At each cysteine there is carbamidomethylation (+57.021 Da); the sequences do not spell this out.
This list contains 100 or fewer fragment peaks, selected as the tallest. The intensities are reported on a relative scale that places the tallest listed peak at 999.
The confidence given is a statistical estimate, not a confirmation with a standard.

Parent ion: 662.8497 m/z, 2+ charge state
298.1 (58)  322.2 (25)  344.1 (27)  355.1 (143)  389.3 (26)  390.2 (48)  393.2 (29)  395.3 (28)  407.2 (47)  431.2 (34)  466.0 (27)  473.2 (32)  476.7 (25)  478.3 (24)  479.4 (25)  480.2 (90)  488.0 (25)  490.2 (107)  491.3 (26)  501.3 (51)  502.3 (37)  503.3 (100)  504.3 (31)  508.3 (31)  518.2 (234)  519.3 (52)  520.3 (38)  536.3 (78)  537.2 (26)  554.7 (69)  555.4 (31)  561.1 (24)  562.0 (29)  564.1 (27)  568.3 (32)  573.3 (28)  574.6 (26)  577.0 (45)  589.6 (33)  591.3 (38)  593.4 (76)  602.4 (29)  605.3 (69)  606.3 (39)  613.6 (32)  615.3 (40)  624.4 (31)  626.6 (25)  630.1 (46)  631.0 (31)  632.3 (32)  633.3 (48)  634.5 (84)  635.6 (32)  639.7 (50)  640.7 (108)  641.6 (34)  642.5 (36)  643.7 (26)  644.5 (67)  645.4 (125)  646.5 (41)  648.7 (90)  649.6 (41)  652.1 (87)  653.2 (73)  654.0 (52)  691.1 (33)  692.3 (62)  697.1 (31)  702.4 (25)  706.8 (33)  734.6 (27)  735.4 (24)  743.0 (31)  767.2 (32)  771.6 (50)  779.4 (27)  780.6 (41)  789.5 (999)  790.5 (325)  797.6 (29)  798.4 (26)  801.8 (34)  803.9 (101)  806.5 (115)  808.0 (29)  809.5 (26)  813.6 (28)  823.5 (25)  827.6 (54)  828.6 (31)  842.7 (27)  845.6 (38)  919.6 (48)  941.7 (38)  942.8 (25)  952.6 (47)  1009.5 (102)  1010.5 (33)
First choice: ESVGYPVLSAFR
Conf.: very high
Molecular formula: C61H93N15O18 | Share of listed intensity explained: 40% | Bonds covered: 8 of 11 | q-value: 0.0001 | Protein: Rhodanese domain-containing protein (Tb05.28F8.480, Q57W37) | Taxon: Trypanosoma brucei | Precursor neutral mass: 1323.685 Da | Residues whose order the peaks leave open: E1-V3, F11-R12
Labelled peaks: b3-H2O 298.1, y2 322.2, b4-H2O 355.1, y3 393.2, y4 480.2, a5 508.3, b5-H2O 518.2, b5-H2O isotope 519.3, b5 536.3, b5 isotope 537.2, y5 593.4, b6 633.3, y7 789.5, y7 isotope 790.5, y8 952.6, y9 1009.5, y9 isotope 1010.5

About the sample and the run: organism=Trypanosoma brucei brucei TREU927. Experimental condition: strain: TREU927; material: affinity-purified mitoribosomal small subunit assembly intermediate. Proteins were digested with trypsin. The measurements were made on LTQ Orbitrap Elite. Fragment masses are of low resolution, good to about 0.5 m/z.